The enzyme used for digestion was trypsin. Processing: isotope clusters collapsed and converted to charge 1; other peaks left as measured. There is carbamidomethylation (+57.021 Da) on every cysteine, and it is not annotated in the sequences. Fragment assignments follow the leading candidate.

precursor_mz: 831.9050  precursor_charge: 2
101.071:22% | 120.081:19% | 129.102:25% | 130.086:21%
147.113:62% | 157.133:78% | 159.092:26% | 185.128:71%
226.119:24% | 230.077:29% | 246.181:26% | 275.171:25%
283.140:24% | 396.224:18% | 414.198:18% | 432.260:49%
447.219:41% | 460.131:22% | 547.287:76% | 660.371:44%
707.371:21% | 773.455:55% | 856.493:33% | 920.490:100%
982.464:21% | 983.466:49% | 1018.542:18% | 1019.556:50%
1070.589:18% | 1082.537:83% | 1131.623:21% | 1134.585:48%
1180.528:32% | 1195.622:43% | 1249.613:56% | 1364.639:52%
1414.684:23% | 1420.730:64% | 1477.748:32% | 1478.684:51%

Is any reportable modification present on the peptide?
Yes. On the peptide: oxidation on M8.

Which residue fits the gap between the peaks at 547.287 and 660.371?
The interval measures 113.084 and matches leucine or isoleucine (L/I), residue mass 113.084.

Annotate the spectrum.
y1 +K = 147.11, y2 +V = 246.18, y3 +W = 432.26, y4 +D = 547.29, y5 +L = 660.37, y6 +L = 773.46, y7 +M(+15.99) = 920.49, y8 +V = 1019.56, y9 +D = 1134.59, y10 +D = 1249.61, y11 +D = 1364.64, y12 +N = 1478.68, b2 +LA = 185.13, b4 +ND = 414.20, y1-H2O = 129.10, y1-NH3 = 130.09, y7-CH4SO = 856.49, y9-CH4SO = 1070.59, y12-CH4SO = 1414.68, a2 = 157.13, int ND = 230.08, int NDDD = 460.13, imm(W) = 159.09

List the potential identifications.
LANDDDVM(+15.99)LLDWVK
P(correct): 99%